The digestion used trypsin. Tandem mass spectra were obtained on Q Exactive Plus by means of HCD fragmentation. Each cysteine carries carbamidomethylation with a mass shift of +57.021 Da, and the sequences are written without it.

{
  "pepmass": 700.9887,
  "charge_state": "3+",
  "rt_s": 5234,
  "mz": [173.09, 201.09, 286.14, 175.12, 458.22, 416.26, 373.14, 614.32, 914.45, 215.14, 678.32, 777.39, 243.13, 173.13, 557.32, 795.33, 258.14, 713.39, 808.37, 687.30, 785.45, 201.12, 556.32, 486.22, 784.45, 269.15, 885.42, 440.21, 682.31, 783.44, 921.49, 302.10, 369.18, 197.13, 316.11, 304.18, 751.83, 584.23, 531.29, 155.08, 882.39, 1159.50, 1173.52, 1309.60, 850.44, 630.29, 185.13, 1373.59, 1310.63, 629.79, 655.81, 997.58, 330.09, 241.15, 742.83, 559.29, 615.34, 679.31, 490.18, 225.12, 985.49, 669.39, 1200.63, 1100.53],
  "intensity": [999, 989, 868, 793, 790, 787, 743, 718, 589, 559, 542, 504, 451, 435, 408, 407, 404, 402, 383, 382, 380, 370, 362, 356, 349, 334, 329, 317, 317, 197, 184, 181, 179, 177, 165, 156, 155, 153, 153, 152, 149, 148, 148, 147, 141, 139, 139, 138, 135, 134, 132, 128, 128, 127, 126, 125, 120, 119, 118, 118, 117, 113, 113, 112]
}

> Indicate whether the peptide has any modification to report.
Yes. Modification list: deamidation on N8 and oxidation on M15.

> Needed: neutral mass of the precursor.
Applying (m/z − 1.00728) × 3 yields 2099.944 Da.

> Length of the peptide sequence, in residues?
19 residues.

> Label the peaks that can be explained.
m/z 175.12: y1 +R
m/z 416.26: y3 +LQ
m/z 531.29: y4 +D
m/z 678.32: y5 +M[Oxidation]
m/z 777.39: y6 +V
m/z 914.45: y7 +H
m/z 985.49: y8 +A
m/z 1100.53: y9 +D
m/z 629.79: y11++ +GT
m/z 1373.59: y12 +N[Deamidated]
m/z 687.30: y12++
m/z 751.83: y13++ +E
m/z 808.37: y14++ +L
m/z 201.09: b2 +AE
m/z 316.11: b3 +D
m/z 373.14: b4 +G
m/z 486.22: b5 +I
m/z 614.32: y5-CH4SO
m/z 713.39: y6-CH4SO
m/z 921.49: y8-CH4SO
m/z 1309.60: y12-CH4SO
m/z 742.83: y13-H2O++
m/z 882.39: b9-H2O
m/z 173.09: a2
m/z 458.22: a5
m/z 215.14: internal LE-CO
m/z 225.12: internal LE-H2O
m/z 243.13: internal LE
m/z 286.14: internal DGI
m/z 302.10: internal EDG
m/z 630.29: y11++ isotope

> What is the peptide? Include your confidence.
{"AEDGILEN[Deamidated]GTDAHVM[Oxidation]DLQR": "98%"}

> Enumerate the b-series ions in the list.
b2, b3, b4 and b5.

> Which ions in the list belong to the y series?
y1, y3, y4, y5, y6, y7, y8, y9, y11, y12, y13 and y14.

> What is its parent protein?
Isoform 2 of Leucine-rich repeat flightless-interacting protein 1 (Lrrfip1, Q3UZ39-2), residues 513 to 531; the same sequence is also encoded elsewhere (other genes: 2).

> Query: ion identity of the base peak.
m/z 173.09 represents a2, namely the first 2 residues (AE), charge 1+, minus CO.